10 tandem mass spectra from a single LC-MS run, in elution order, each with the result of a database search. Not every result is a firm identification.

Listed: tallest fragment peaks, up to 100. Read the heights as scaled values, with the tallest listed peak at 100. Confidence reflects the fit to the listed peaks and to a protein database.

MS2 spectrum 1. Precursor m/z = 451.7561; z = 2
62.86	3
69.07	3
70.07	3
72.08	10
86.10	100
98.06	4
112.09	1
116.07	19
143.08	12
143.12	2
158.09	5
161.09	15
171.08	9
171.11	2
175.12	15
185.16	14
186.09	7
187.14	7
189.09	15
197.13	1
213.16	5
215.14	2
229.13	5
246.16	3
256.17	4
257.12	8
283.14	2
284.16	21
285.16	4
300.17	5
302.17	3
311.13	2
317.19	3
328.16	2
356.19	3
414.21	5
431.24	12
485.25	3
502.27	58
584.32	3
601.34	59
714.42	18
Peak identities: 175.12 -> y1 | 246.16 -> y2 | 317.19 -> y3 | 431.24 -> y4 | 502.27 -> y5 | 601.34 -> y6 | 714.42 -> y7 | 189.09 -> b2 | 302.17 -> b3 | 158.09 -> y1-NH3 | 229.13 -> y2-NH3 | 300.17 -> y3-NH3 | 414.21 -> y4-NH3 | 485.25 -> y5-NH3 | 584.32 -> y6-NH3 | 171.08 -> b2-H2O | 284.16 -> b3-H2O | 161.09 -> a2 | 143.08 -> internal AA | 143.12 -> internal VA-CO | 171.11 -> internal VA | 185.16 -> internal IV-CO | 186.09 -> internal AN | 187.14 -> internal TI-CO | 197.13 -> internal TI-H2O | 213.16 -> internal IV | 215.14 -> internal TI | 257.12 -> internal ANA | 285.16 -> internal VAN | 328.16 -> internal ANAA | 356.19 -> internal VANA | 72.08 -> V immonium | 86.10 -> L/I immonium | 112.09 -> R-NH3 immonium
Proposed peptide: STIVANAAR (near certain)
Theoretical neutral mass: 901.4981 Da
Share of listed intensity explained: 91%
Protein: Phycocyanin, beta subunit (Osc7112_2009, K9VE97)
Protein positions: 49-57
Residues the ladder does not order: S1-T2

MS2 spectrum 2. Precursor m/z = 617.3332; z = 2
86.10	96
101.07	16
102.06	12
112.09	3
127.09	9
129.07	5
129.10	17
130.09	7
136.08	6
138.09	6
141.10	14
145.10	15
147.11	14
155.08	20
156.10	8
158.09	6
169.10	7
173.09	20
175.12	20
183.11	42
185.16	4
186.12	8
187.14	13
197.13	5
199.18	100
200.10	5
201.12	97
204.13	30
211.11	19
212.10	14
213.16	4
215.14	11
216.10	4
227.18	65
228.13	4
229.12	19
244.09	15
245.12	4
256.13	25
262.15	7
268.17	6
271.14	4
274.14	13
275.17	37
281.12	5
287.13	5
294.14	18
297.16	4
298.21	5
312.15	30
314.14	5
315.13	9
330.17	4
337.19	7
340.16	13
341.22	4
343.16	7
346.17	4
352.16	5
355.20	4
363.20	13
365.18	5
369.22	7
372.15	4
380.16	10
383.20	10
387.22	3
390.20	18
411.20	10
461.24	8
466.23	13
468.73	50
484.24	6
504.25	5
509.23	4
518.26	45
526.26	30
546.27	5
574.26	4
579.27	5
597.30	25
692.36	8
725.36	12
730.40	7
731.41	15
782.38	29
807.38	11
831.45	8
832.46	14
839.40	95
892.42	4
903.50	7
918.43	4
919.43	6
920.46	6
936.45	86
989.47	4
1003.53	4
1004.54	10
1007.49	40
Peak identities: 147.11 -> y1 | 204.13 -> y2 | 275.17 -> y3 | 390.20 -> y4 | 461.24 -> y5 | 518.26 -> y6 | 730.40 -> y8 | 831.45 -> y9 | 229.12 -> b2 | 330.17 -> b3 | 129.10 -> y1-H2O | 130.09 -> y1-NH3 | 186.12 -> y2-H2O | 211.11 -> b2-H2O | 312.15 -> b3-H2O | 383.20 -> b4-H2O | 484.24 -> b5-H2O | 102.06 -> a1 | 201.12 -> a2 | 228.13 -> internal VGA | 244.09 -> internal GAD | 256.13 -> internal TAT-H2O | 274.14 -> internal TAT | 315.13 -> internal GADA | 341.22 -> internal LVGA | 343.16 -> internal VGAD | 86.10 -> L/I immonium | 731.41 -> y8 iso1 | 832.46 -> y9 iso1
Proposed peptide: EVTATLVGADAGK at M+2 (near certain)
Theoretical neutral mass: 1230.6456 Da
Share of listed intensity explained: 37%
Protein: Allophycocyanin (apcB, A0A078K4M9)
Protein positions: 135-147
Residues the ladder does not order: E1-V2, L6-V7

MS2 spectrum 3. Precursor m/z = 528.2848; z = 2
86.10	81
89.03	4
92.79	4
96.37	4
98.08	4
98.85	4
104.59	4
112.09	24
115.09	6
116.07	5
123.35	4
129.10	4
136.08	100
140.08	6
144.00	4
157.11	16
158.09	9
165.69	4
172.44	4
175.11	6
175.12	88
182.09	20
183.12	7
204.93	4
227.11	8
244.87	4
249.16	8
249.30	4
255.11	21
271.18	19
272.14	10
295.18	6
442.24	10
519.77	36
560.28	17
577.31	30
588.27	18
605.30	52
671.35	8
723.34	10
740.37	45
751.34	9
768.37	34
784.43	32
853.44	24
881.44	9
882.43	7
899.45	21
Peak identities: 175.12 -> y1 | 671.35 -> y5 | 784.43 -> y6 | 899.45 -> y7 | 272.14 -> b2 | 442.24 -> b4 | 605.30 -> b5 | 768.37 -> b6 | 881.44 -> b7 | 157.11 -> y1-H2O | 158.09 -> y1-NH3 | 271.18 -> y2-NH3 | 882.43 -> y7-NH3 | 255.11 -> b2-NH3 | 588.27 -> b5-NH3 | 751.34 -> b6-NH3 | 577.31 -> a5 | 740.37 -> a6 | 519.77 -> prec-NH3++ | 86.10 -> L/I immonium | 112.09 -> R-NH3 immonium | 136.08 -> Y immonium
Proposed peptide: RDIGYYLR (near certain)
Theoretical neutral mass: 1054.5560 Da
Share of listed intensity explained: 79%
Protein: Phycocyanin, alpha subunit (Osc7112_2008, K9VG69)
Protein positions: 86-93
Residues the ladder does not order: none

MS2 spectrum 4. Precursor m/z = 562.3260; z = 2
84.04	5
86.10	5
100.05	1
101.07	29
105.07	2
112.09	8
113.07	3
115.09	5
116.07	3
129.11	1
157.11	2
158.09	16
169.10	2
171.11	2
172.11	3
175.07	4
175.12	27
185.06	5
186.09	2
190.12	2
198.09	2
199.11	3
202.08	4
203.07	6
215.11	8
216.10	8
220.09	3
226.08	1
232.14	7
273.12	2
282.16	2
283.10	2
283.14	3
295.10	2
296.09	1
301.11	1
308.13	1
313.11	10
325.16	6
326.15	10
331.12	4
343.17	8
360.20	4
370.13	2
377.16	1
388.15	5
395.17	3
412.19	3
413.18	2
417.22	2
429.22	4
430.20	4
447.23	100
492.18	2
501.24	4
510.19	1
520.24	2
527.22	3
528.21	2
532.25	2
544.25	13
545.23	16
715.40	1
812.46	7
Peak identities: 175.12 -> y1 | 715.40 -> y7 | 812.46 -> y8 | 199.11 -> b2 | 157.11 -> y1-H2O | 158.09 -> y1-NH3 | 171.11 -> a2 | 84.04 -> E-H2O immonium | 86.10 -> L/I immonium | 112.09 -> R-NH3 immonium | 129.11 -> R immonium
Proposed peptide: TPIPAVAEAVR (toss-up)

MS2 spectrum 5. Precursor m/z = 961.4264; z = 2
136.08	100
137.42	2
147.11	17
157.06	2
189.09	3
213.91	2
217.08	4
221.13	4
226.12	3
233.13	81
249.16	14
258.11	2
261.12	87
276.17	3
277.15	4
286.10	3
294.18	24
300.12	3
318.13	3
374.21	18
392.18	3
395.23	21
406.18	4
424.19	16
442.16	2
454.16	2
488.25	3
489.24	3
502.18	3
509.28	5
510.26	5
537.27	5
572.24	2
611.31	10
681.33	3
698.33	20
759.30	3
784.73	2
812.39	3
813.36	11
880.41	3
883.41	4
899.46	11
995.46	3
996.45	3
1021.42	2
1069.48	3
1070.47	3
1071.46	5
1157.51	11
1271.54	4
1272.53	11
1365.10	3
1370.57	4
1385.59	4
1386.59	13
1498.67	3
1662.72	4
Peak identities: 147.11 -> y1 | 294.18 -> y2 | 395.23 -> y3 | 510.26 -> y4 | 611.31 -> y5 | 698.33 -> y6 | 813.36 -> y7 | 1070.47 -> y10 | 1157.51 -> y11 | 1271.54 -> y12 | 1385.59 -> y13 | 1498.67 -> y14 | 261.12 -> b2 | 424.19 -> b3 | 537.27 -> b4 | 276.17 -> y2-H2O | 277.15 -> y2-NH3 | 406.18 -> b3-H2O | 1021.42 -> b9-NH3 | 233.13 -> a2 | 509.28 -> a4 | 189.09 -> internal ST | 217.08 -> internal TD | 300.12 -> internal TDT-H2O | 318.13 -> internal TDT | 374.21 -> internal PYL | 488.25 -> internal PYLN | 136.08 -> Y immonium
Proposed peptide: YPYLNNSGEAN[Deamidated]STDTFK (toss-up); YPYLNN[Deamidated]SGEANSTDTFK (long shot)
Positional isomers that this scan does not fully resolve.

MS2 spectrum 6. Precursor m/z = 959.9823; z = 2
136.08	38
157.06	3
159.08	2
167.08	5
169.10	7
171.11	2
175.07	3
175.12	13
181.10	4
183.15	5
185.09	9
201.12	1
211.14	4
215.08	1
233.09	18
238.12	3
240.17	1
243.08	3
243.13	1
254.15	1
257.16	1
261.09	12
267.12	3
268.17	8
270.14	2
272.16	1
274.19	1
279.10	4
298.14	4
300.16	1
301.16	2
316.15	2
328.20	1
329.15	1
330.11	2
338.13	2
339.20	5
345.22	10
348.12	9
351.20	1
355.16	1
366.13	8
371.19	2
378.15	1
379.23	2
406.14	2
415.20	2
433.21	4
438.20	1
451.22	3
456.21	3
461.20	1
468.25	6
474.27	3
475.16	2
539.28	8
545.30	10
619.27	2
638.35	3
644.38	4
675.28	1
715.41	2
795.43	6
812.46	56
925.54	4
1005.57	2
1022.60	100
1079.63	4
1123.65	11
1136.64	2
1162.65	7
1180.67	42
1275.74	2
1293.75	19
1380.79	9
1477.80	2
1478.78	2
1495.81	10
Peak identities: 175.12 -> y1 | 274.19 -> y2 | 345.22 -> y3 | 474.27 -> y4 | 545.30 -> y5 | 644.38 -> y6 | 715.41 -> y7 | 812.46 -> y8 | 925.54 -> y9 | 1022.60 -> y10 | 1123.65 -> y11 | 1180.67 -> y12 | 1293.75 -> y13 | 1380.79 -> y14 | 1495.81 -> y15 | 261.09 -> b2 | 257.16 -> y2-NH3 | 328.20 -> y3-NH3 | 795.43 -> y8-NH3 | 1005.57 -> y10-NH3 | 1162.65 -> y12-H2O | 1275.74 -> y13-H2O | 1477.80 -> y15-H2O | 1478.78 -> y15-NH3 | 243.08 -> b2-H2O | 406.14 -> b3-H2O | 233.09 -> a2 | 159.08 -> internal GT | 169.10 -> internal PA | 171.11 -> internal LG | 183.15 -> internal PI-CO | 201.12 -> internal SL | 211.14 -> internal PI | 254.15 -> internal LGT-H2O | 268.17 -> internal PAV | 272.16 -> internal LGT | 279.10 -> internal YN[Deamidated] | 298.14 -> internal N[Deamidated]SL-H2O | 300.16 -> internal VAE | 316.15 -> internal N[Deamidated]SL | 339.20 -> internal PAVA | 348.12 -> internal YN[Deamidated]S-H2O | 366.13 -> internal YN[Deamidated]S | 371.19 -> internal AVAE | 379.23 -> internal PIPA | 468.25 -> internal PAVAE | 539.28 -> internal PAVAEA | 136.08 -> Y immonium
Proposed peptide: EMYN[Deamidated]SLGTPIPAVAEAVR (very likely)
Theoretical neutral mass: 1917.9506 Da
Share of listed intensity explained: 86%
Protein: Allophycocyanin (apcA, A0A078K1U6)
Protein positions: 106-123
Residues the ladder does not order: E1-M2

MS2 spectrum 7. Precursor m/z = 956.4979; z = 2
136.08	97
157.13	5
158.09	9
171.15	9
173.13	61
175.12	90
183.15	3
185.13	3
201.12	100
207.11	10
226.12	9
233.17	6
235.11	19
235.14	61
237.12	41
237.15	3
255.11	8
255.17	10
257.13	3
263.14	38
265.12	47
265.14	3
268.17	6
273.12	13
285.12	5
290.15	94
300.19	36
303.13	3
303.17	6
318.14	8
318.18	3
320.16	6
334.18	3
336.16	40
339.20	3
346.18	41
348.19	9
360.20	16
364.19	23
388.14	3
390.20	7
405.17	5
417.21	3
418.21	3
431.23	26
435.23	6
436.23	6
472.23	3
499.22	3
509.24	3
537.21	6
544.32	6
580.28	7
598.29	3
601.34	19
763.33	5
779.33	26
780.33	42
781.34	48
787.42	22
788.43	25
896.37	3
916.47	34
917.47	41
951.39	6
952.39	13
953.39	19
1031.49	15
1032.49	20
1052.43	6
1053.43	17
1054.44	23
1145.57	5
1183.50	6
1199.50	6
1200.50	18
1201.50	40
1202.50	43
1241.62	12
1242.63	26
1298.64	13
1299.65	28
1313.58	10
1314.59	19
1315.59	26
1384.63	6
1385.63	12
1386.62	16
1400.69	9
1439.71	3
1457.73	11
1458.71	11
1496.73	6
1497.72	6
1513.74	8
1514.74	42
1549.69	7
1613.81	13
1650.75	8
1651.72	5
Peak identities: 175.12 -> y1 | 303.17 -> y2 | 360.20 -> y3 | 431.23 -> y4 | 544.32 -> y5 | 601.34 -> y6 | 787.42 -> y7 | 916.47 -> y8 | 1031.49 -> y9 | 1241.62 -> y11 | 1298.64 -> y12 | 1513.74 -> y15 | 201.12 -> b2 | 300.19 -> b3 | 158.09 -> y1-NH3 | 1439.71 -> y14-NH3 | 1496.73 -> y15-NH3 | 173.13 -> a2 | 257.13 -> internal AGQ | 268.17 -> internal GPL | 273.12 -> internal GGTG
Proposed peptide: SLVVGGTGPLDEWGIAGQR (near certain)
Theoretical neutral mass: 1910.9850 Da
Share of listed intensity explained: 27%
Protein: Phycoerythrin Alpha subunit (cpeA, A0A0E3W010)
Protein positions: 96-114
Residues the ladder does not order: S1-L2, G5-T7, P9-L10

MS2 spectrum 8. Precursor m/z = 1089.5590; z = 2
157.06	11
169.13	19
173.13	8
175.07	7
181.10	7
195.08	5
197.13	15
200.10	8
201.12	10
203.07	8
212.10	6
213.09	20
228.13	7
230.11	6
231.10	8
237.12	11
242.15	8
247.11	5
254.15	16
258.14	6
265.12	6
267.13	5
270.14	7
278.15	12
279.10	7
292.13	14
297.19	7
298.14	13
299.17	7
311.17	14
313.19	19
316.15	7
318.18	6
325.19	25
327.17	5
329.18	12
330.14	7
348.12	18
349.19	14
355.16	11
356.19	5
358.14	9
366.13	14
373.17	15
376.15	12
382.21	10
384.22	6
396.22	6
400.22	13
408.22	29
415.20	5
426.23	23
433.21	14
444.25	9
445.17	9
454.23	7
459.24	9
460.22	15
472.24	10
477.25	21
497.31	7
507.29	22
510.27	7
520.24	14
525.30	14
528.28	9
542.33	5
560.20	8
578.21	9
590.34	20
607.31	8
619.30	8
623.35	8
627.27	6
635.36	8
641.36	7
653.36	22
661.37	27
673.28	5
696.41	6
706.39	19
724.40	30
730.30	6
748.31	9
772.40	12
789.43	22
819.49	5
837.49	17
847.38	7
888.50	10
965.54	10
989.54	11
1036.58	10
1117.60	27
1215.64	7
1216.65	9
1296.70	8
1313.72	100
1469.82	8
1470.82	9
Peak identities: 278.15 -> y2 | 349.19 -> y3 | 477.25 -> y4 | 661.37 -> y6 | 789.43 -> y7 | 888.50 -> y8 | 989.54 -> y9 | 1117.60 -> y11 | 1313.72 -> y13 | 1469.82 -> y15 | 231.10 -> b2 | 459.24 -> y4-H2O | 460.22 -> y4-NH3 | 772.40 -> y7-NH3 | 1296.70 -> y13-NH3 | 213.09 -> b2-H2O | 376.15 -> b3-H2O | 578.21 -> b5-H2O | 748.31 -> b7-H2O | 847.38 -> b8-H2O | 212.10 -> internal GAT-H2O | 228.13 -> internal VGA | 230.11 -> internal GAT | 254.15 -> internal GVP | 258.14 -> internal SLG | 298.14 -> internal N[Deamidated]SL-H2O | 299.17 -> internal VQA | 311.17 -> internal TVQ-H2O | 313.19 -> internal QAI | 316.15 -> internal N[Deamidated]SL | 325.19 -> internal PVGA | 329.18 -> internal TVQ | 348.12 -> internal YN[Deamidated]S-H2O | 366.13 -> internal YN[Deamidated]S | 373.17 -> internal N[Deamidated]SLG | 384.22 -> internal AIQA | 400.22 -> internal ATVQ | 426.23 -> internal PVGAT | 525.30 -> internal PVGATV | 1470.82 -> y15 iso1
Proposed peptide: ETYN[Deamidated]SLGVPVGATVQAIQAMK (very likely)
Theoretical neutral mass: 2177.1038 Da
Share of listed intensity explained: 51%
Protein: Allophycocyanin (apcB, A0A078K4M9)
Protein positions: 114-134
Residues the ladder does not order: E1-T2, Y3-L6, G7-V8, P9-V10, G11-A12, A16-I17, M20-K21

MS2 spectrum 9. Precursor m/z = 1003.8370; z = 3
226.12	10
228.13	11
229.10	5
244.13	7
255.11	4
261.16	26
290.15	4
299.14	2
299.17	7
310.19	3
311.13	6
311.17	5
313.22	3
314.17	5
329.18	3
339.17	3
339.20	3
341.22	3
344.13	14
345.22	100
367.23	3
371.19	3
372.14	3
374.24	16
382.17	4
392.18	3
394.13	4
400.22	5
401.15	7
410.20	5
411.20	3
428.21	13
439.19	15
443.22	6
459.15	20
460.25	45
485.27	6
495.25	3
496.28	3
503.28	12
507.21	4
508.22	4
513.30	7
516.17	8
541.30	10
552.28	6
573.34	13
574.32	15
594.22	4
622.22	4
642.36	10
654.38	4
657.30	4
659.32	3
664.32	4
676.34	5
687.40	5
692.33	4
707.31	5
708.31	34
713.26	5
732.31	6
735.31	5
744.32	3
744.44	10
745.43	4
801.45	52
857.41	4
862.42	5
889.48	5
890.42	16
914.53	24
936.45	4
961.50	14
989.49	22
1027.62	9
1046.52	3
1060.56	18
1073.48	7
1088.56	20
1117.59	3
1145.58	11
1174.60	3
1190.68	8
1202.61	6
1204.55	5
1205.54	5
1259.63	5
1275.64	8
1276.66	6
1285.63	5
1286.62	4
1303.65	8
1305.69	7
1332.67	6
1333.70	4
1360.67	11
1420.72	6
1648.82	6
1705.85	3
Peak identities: 460.25 -> y4 | 573.34 -> y5 | 1275.64 -> b24++ | 443.22 -> y4-NH3
Proposed peptide: SQ[Deamidated]DPAATGVRVKADVPLSEM[Oxidation]FGYIGDLR (long shot); SQDPAATGVRVKADVPLSEM[Oxidation]FGYIGDLR at M+1 (long shot)
A deamidated peptide is hard to tell from a heavier isotope of the unmodified one.

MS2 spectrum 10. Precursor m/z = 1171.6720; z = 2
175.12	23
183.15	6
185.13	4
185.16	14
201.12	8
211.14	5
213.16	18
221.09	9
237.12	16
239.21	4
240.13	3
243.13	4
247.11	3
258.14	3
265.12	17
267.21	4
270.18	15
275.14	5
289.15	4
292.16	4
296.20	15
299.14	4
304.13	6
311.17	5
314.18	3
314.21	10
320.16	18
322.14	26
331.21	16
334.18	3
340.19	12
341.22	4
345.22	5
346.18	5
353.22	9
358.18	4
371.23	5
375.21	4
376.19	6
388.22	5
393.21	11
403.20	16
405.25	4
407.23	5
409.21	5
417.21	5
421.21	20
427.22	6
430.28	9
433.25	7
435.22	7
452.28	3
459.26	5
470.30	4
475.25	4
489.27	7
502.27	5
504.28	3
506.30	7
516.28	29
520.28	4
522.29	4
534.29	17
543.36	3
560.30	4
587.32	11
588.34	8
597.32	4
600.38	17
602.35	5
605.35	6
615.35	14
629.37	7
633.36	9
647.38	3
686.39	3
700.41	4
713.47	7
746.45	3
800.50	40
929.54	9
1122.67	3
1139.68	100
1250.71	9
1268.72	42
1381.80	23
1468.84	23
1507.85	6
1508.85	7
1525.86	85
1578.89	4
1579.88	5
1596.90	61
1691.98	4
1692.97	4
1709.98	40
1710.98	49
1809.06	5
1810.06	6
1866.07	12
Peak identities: 175.12 -> y1 | 331.21 -> y3 | 430.28 -> y4 | 543.36 -> y5 | 600.38 -> y6 | 713.47 -> y7 | 213.16 -> b2 | 314.21 -> b3 | 534.29 -> b5 | 633.36 -> b6 | 746.45 -> b7 | 296.20 -> b3-H2O | 459.26 -> b4-H2O | 516.28 -> b5-H2O | 615.35 -> b6-H2O | 185.16 -> a2
Proposed peptide: LVTYGVLAGDQTPIEAIGIVGVR at M+1 (very likely)
Theoretical neutral mass: 2340.3053 Da
Share of listed intensity explained: 18%
Protein: Allophycocyanin (NIES30_12465, A0A1U7J520)
Protein positions: 91-113
Residues the ladder does not order: L1-V2, Y4-G5, A8-A16, G21-V22

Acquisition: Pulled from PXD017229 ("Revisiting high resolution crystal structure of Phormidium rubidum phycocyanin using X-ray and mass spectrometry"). Sampled organism(s): Phormidium rubidum A09DM. Purified phycocyanin from the cyanobacterium Phormidium rubidum was analysed by bottom-up proteomics to determine its protein sequence and support a high-resolution X-ray crystal structure. A single run of the digested purified protein is deposited. Experimental condition: strain: A09DM; material: purified phycocyanin; extract: Trypsin/Lys-C digest. Enzyme: trypsin. Measurements were performed with Q Exactive as the instrument.